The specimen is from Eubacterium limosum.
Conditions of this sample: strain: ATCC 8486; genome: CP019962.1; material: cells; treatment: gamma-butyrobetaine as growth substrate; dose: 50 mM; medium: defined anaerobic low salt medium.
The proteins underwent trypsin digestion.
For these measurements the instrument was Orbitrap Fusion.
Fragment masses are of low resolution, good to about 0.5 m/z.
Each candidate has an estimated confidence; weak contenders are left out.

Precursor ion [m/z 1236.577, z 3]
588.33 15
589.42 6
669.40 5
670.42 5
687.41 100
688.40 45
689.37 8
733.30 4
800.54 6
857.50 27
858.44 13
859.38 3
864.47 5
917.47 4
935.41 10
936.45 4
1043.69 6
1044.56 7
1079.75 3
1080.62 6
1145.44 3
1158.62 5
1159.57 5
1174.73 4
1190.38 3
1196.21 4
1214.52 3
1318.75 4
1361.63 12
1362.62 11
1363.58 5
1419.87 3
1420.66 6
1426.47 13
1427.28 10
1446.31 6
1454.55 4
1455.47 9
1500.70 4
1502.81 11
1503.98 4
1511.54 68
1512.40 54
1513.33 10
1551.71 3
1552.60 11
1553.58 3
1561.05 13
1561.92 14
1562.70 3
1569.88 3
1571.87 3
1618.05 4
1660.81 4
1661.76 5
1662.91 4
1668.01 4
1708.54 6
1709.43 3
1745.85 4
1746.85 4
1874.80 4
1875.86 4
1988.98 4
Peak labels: 588.33 -> b5, 589.42 -> b5 iso1, 669.40 -> y6-H2O, 670.42 -> y6-NH3, 687.41 -> y6, 688.40 -> y6 iso1, 800.54 -> y7, 857.50 -> y8, 858.44 -> y8 iso1, 1043.69 -> y10, 1079.75 -> b19^2, 1158.62 -> y11, 1318.75 -> y12, 1361.63 -> b12, 1362.62 -> b12 iso1, 1426.47 -> b25^2, 1455.47 -> y26^2, 1511.54 -> b27^2, 1561.05 -> y28^2, 1745.85 -> b15, 1746.85 -> b15 iso1, 1874.80 -> b16, 1875.86 -> b16 iso1
Proposed peptides:
- M[Oxidation]DVLLPLFDDADPTWELVAMTC[Carbamidomethyl]DN[Deamidated]AGIPNTVEK 0.85
Modified residues: oxidation on M1, carbamidomethylation on C22 and deamidation on N24
Molecular formula: C162H251N37O56S3
Cleavages seen: 12 of 32
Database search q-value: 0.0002
Source protein: Methylcorrinoid:tetrahydrofolate methyltransferase (mtqA, P0DX08)
Protein positions: 105-137
Neutral mass: 3706.709 Da